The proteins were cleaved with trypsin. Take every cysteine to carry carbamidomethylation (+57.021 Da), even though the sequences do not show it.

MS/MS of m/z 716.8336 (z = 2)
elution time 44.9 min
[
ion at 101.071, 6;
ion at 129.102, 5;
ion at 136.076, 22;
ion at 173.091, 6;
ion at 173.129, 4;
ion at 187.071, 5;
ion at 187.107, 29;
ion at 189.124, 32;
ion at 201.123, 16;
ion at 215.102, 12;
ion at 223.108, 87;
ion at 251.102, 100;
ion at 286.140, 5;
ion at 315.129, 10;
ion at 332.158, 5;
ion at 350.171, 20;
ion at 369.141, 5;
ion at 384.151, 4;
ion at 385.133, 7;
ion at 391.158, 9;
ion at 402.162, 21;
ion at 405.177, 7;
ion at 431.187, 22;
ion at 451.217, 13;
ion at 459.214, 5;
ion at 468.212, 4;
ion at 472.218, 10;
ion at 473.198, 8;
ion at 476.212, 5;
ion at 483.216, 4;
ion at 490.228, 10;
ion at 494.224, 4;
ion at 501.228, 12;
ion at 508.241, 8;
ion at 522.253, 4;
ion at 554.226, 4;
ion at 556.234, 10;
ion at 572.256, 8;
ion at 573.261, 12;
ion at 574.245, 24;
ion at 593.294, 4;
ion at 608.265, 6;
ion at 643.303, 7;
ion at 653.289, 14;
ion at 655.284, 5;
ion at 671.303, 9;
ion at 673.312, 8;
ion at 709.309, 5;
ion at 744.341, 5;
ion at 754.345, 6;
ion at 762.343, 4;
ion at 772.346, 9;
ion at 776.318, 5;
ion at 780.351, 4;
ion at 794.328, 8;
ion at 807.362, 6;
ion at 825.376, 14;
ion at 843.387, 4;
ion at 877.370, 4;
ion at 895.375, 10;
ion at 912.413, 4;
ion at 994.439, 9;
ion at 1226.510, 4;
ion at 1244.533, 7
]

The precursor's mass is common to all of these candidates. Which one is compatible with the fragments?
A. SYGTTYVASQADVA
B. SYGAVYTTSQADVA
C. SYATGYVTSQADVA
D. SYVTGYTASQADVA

The peptide is SYVTGYTASQADVA (D). Per candidate, the matched b and y ions number 5 for A, 4 for B, 4 for C and 9 for D.

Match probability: 99%
Peak identities: 189.124: y2; 251.102: b2; 350.171: b3; 451.217: b4; 508.241: b5; 671.303: b6; 772.346: b7; 843.387: b8; 1244.533: b12; 286.140: y3-H2O; 573.261: y6-NH3; 643.303: y7-H2O; 744.341: y8-H2O; 332.158: b3-H2O; 490.228: b5-H2O; 653.289: b6-H2O; 754.345: b7-H2O; 825.376: b8-H2O; 912.413: b9-H2O; 1226.510: b12-H2O; 223.108: a2; 173.091: int TA; 173.129: int VT-CO; 187.071: int AD; 187.107: int DV-CO; 201.123: int VT; 215.102: int DV; 315.129: int QAD; 402.162: int SQAD; 101.071: imm(Q); 136.076: imm(Y)